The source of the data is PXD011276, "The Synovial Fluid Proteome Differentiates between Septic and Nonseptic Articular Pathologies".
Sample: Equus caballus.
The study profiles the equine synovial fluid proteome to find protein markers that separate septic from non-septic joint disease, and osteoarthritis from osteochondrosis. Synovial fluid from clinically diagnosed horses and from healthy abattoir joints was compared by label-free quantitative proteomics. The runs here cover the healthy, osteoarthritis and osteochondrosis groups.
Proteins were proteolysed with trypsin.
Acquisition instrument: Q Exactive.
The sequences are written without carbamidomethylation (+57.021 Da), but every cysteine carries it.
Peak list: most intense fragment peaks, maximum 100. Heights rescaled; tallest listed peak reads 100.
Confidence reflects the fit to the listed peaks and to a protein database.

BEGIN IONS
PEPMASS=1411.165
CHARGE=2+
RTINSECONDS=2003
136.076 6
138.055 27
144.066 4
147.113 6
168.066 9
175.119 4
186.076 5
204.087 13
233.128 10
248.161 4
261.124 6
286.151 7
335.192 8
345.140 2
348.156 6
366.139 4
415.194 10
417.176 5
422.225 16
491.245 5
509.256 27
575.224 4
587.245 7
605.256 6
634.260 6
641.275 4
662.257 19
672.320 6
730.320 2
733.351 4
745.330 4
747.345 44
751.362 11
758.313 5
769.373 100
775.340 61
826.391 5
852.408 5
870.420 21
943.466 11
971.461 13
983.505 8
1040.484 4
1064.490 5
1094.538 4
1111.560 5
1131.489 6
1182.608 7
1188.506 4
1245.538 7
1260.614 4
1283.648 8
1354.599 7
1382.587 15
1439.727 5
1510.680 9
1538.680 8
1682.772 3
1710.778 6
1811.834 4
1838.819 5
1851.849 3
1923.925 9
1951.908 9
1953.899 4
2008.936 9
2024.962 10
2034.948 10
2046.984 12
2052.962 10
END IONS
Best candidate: REECSIPVCGGHGVTAQLTPYSSSTK
Confidence in the match: near certain
Close rivals: -
Mods: only the fixed ones
Elemental formula: C117H189N35O42S2
Monoisotopic mass: 2820.3171 Da
Explained intensity: 81%
Cleavages seen: 22 of 25
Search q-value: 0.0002
From protein: Prothrombin (F2, F7BFJ1)
Species: Equus caballus
Neutral mass: 2820.315 Da
Order not shown by the fragments: R1-E2, P7-V8, G13-V14
Annotated peaks: y1 at 147.113, y2 at 248.161, y3 at 335.192, y4 at 422.225, y5 at 509.256, y6 at 672.320, y7 at 769.373, y8 at 870.420, y9 at 983.505, y10 at 1111.560, y11 at 1182.608, y12 at 1283.648, y14 at 1439.727, y20 at 2046.984, b2 at 286.151, b3 at 415.194, b4 at 575.224, b5 at 662.257, b6 at 775.340, b8 at 971.461, b9 at 1131.489, b10 at 1188.506, b11 at 1245.538, b12 at 1382.587, b14 at 1538.680, b16 at 1710.778, b17 at 1838.819, b18 at 1951.908, b19 at 2052.962, y5-H2O at 491.245, y7-H2O at 751.362, y8-H2O at 852.408, y10-NH3 at 1094.538, b6-NH3 at 758.313, b19-H2O at 2034.948, a5 at 634.260, a6 at 747.345, a8 at 943.466, a12 at 1354.599, a14 at 1510.680, a16 at 1682.772, a18 at 1923.925, a19 at 2024.962, internal PY-CO at 233.128, internal PY at 261.124, internal PYS at 348.156, immonium Y at 136.076